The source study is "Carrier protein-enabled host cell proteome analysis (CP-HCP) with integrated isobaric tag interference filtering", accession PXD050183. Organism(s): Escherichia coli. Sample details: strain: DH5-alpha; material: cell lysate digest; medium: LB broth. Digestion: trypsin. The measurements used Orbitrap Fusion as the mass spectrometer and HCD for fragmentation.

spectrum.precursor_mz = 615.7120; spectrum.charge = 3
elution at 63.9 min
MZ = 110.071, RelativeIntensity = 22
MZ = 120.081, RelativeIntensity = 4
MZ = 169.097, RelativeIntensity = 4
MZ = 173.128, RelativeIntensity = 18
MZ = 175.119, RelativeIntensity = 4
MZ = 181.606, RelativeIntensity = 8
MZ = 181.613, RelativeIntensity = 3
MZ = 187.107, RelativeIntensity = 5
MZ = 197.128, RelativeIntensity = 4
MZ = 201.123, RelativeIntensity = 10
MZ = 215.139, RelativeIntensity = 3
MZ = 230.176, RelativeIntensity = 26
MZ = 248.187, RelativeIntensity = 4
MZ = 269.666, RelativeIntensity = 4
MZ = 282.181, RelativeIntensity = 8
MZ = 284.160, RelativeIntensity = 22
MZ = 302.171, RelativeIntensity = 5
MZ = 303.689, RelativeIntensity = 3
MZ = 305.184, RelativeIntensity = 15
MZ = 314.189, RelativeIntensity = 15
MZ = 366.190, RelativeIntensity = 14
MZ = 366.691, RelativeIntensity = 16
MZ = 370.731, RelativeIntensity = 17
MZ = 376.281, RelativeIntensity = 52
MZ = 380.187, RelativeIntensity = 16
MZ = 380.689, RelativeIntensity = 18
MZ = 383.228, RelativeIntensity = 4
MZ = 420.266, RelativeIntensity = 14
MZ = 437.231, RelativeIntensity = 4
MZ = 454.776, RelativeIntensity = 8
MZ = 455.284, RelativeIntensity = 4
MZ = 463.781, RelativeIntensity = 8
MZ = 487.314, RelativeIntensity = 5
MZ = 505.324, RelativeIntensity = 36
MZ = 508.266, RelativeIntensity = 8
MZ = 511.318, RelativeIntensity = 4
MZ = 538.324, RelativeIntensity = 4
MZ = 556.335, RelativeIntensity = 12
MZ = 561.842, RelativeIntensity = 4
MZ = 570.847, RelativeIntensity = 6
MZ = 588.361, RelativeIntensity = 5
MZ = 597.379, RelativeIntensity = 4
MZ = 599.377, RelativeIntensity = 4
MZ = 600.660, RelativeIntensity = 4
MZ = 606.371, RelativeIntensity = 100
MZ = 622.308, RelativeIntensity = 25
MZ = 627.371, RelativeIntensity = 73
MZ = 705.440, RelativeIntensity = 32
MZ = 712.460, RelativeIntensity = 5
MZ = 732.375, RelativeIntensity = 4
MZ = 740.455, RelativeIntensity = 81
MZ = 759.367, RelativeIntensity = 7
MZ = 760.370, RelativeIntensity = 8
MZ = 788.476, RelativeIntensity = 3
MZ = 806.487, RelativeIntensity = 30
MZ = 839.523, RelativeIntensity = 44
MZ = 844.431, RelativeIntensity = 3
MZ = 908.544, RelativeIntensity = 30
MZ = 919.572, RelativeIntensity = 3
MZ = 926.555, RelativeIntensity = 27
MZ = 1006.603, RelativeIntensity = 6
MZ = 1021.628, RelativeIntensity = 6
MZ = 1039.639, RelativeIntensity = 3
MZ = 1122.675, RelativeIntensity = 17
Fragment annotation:
376.28  y1 +K[+229.1629]
505.32  y2 +E
606.37  y3 +T
303.69  y3^2
705.44  y4 +V
806.49  y5 +T
919.57  y6 +L
1006.60  y7 +S
455.28  b2 +[+229.1629]-PQ
556.34  b3 +T
627.37  b4 +A
740.46  b5 +I
839.52  b6 +V
926.56  b7 +S
1039.64  b8 +L
487.31  y2-H2O
588.36  y3-H2O
788.48  y5-H2O
538.32  b3-H2O
908.54  b7-H2O
1021.63  b8-H2O
1122.68  b9-H2O
599.38  a4
712.46  a5
169.10  int VS-H2O
173.13  int SL-CO
187.11  int VS
197.13  int LT-H2O
201.12  int SL
215.14  int LT
284.16  int SLT-H2O
302.17  int SLT
Putative IDs:
1. [+229.1629]-PQTAIVSLTVTEK[+229.1629]	secure
Formula: C77[13C]8H147N17[15N]2O25
Monoisotopic mass: 1844.1025 Da
Precursor mass error: +6.3 ppm
Share of listed intensity explained: 68%
Protein: D-mannonate oxidoreductase (uxuB, P39160)
Position in protein: 118-130
Neutral mass: 1844.114 Da